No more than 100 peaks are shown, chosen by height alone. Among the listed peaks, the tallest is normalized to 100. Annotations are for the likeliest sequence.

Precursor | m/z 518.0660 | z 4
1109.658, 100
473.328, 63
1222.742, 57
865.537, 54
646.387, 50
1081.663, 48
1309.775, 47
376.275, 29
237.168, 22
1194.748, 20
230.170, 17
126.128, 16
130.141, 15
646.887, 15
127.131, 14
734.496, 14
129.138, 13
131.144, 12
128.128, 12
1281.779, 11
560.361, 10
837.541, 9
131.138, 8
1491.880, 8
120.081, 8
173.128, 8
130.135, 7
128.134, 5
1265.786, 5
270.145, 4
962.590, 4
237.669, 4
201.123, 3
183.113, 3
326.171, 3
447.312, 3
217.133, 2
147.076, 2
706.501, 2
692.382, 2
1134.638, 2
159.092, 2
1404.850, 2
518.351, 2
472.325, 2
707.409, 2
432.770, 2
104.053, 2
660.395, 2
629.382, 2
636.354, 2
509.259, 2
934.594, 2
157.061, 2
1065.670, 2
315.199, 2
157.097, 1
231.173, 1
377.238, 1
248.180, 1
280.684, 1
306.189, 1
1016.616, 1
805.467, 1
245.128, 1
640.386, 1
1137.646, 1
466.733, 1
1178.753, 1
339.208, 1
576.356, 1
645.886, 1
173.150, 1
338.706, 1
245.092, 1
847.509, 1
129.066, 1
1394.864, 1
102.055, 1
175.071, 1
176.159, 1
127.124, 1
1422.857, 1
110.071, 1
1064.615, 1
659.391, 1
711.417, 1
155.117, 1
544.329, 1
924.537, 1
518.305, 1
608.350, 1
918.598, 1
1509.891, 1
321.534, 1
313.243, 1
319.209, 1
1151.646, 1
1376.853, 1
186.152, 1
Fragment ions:
376.275 y(1)
473.328 y(2)
237.168 y(2)^2+
560.361 y(3)
280.684 y(3)^2+
847.509 y(6)
377.238 b(1)
734.496 b(2)
865.537 b(3)
962.590 b(4)
1109.658 b(5)
1222.742 b(6)
1309.775 b(7)
1422.857 b(8)
1509.891 b(9)
629.382 y(4)-H2O
646.387 b(7)-H2O^2+
1404.850 b(8)-H2O
1491.880 b(9)-H2O
706.501 a(2)
837.541 a(3)
934.594 a(4)
1081.663 a(5)
1194.748 a(6)
1281.779 a(7)
1394.864 a(8)
147.076 int. SS-CO
157.061 int. SS-H2O
173.128 int. LS-CO
175.071 int. SS
183.113 int. LS-H2O
201.123 int. LS
217.133 int. PF-CO
245.128 int. PF
104.053 immonium M
120.081 immonium F
230.170 cleaved tag
126.128 reporter
127.124 reporter
127.131 reporter
128.128 reporter
128.134 reporter
129.138 reporter
130.135 reporter
130.141 reporter
131.138 reporter
131.144 reporter
231.173 cleaved tag 13C
237.669 y(2)^2+ 13C
646.887 b(7)-H2O^2+ 13C
Candidates, best first:
* (tmt)-FK(tmt)MPFLSISSPK(tmt) 99%
Modifications: a TMT 6/10/11-plex tag on the N-terminus, a TMT 6/10/11-plex tag on K2 and a TMT 6/10/11-plex tag on K12 | Error: -0.7 ppm | Cleavages seen: 11 of 11 | Species: Homo sapiens | Observed mass: 2068.235 Da

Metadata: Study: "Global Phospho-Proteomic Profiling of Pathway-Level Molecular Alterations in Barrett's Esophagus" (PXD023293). Taxonomy: Homo sapiens. Pilot study mapping proteome and phosphoproteome changes in Barrett's esophagus lesions versus paired adjacent normal squamous tissue and biopsies from non-Barrett's patients. Two cohorts of ten biopsies each (discovery, deeply fractionated; validation, shallow) were TMT-multiplexed, with phosphopeptide enrichment. Recorded for this sample: material: esophageal biopsy; multiplexed: Barrett's esophagus, paired adjacent normal and non-Barrett's control biopsies. Protein digestion was performed with trypsin. Mass spectrometer used: Q Exactive HF-X. The peak lists were processed by MaxQuant, which moves fragments of known charge to their 1+ m/z.